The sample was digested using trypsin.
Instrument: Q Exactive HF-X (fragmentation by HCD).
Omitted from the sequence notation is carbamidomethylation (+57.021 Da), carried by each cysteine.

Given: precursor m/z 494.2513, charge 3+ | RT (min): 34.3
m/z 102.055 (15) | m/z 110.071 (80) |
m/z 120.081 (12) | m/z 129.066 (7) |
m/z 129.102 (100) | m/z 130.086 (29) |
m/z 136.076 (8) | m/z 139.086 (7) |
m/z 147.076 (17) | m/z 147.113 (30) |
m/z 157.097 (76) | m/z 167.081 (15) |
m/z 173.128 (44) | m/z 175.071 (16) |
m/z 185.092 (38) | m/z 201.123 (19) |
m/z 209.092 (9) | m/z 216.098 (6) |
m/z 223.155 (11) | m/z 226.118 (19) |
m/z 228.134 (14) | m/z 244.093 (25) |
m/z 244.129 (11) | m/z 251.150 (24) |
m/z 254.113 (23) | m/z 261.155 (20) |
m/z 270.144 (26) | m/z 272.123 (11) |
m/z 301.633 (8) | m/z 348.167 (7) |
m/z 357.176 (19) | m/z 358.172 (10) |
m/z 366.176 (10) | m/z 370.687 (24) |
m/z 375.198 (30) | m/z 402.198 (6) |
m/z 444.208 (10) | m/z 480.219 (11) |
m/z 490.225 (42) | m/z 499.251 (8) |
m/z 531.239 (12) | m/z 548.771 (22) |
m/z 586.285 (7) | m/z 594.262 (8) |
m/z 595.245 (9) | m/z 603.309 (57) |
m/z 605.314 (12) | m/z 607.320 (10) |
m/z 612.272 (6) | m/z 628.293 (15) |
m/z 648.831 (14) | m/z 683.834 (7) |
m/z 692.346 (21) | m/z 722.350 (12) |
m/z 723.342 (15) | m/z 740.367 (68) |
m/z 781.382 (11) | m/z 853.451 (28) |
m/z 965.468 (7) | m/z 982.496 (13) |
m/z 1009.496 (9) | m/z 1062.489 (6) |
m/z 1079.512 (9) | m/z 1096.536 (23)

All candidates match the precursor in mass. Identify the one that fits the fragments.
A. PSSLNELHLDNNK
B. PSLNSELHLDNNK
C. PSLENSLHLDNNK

Answer: A
Matched b and y ions by option: 18 for A, 14 for B and 12 for C.

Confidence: almost certain
Matched peaks: 147.113 y1 +K; 261.155 y2 +N; 375.198 y3 +N; 490.225 y4 +D; 603.309 y5 +L; 740.367 y6 +H; 370.687 y6++; 853.451 y7 +L; 982.496 y8 +E; 1096.536 y9 +N; 548.771 y9++; 605.314 y10++ +L; 648.831 y11++ +S; 692.346 y12++ +S; 185.092 b2 +PS; 272.123 b3 +S; 499.251 b5 +LN; 628.293 b6 +E; 129.102 y1-H2O; 130.086 y1-NH3; 358.172 y3-NH3; 586.285 y5-NH3; 722.350 y6-H2O; 723.342 y6-NH3; 965.468 y8-NH3; 1079.512 y9-NH3; 683.834 y12-NH3++; 167.081 b2-H2O; 254.113 b3-H2O; 157.097 a2; 244.129 a3; 147.076 internal SS-CO; 173.128 internal SL-CO; 175.071 internal SS; 201.123 internal SL; 216.098 internal NE-CO; 223.155 internal LH-CO; 228.134 internal LN; 244.093 internal NE; 251.150 internal LH; 357.176 internal LNE; 366.176 internal HLD; 402.198 internal SSLN; 444.208 internal SLNE; 480.219 internal HLDN; 102.055 immonium E; 110.071 immonium H